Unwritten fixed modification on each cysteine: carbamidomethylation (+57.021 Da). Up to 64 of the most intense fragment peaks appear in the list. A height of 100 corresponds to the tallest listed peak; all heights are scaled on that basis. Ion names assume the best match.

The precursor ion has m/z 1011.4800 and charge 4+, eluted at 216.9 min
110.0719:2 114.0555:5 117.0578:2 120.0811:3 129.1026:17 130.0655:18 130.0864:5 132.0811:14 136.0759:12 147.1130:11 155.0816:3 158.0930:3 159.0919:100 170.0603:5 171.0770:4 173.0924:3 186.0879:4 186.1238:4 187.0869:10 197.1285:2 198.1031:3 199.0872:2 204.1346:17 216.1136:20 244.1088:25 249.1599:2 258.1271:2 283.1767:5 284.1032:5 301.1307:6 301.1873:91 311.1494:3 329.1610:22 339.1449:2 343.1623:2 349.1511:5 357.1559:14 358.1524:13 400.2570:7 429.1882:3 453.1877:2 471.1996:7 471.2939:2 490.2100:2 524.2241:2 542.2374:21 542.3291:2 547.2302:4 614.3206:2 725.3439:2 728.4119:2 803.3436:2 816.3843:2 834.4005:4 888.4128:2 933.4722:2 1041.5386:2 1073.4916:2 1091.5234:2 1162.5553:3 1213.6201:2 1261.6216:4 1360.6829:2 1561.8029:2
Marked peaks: [(129.10, "y1-H2O+"), (130.09, "y1-NH3+"), (136.08, "immonium Y"), (147.11, "y1+"), (155.08, "int PG"), (158.09, "int NA-CO"), (159.09, "immonium W"), (186.09, "int NA"), (186.12, "y2-H2O+"), (197.13, "int VP"), (204.13, "y2+"), (216.11, "int GW-CO"), (244.11, "int GW"), (283.18, "y3-H2O+"), (301.13, "int WN"), (301.19, "y3+"), (329.16, "int WAA"), (343.16, "int IDN"), (349.15, "int NAY"), (358.15, "int GWN"), (400.26, "y4+"), (429.19, "int AGWN"), (471.29, "y5+"), (542.33, "y6+"), (728.41, "y7+"), (1213.62, "y12+"), (1561.80, "y15+")]
Peptide: MAGWNAYIDNLMADGTCQDAAIVGYKDSPSVWAAVPGK, probability 0.90
Modified residues: only the fixed ones
Molecular formula: C178H268N46O56S3
Mass error: +5.2 ppm
Share of listed intensity explained: 70%
Bonds covered: 9 of 37
Protein: Profilin-1 (PFN1, P07737)
Protein positions: 1-38
Neutral mass: 4041.891 Da
Order not shown by the fragments: M1-V23, G24-K26, D27-V31

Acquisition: Organism(s): Homo sapiens. Conditions of this sample: material: peripheral blood mononuclear cells; treatment: untreated control; extract: cytoplasmic proteins; method: LC-MS/MS, Q Exactive. Digestion protease: trypsin. Fragmentation method: HCD.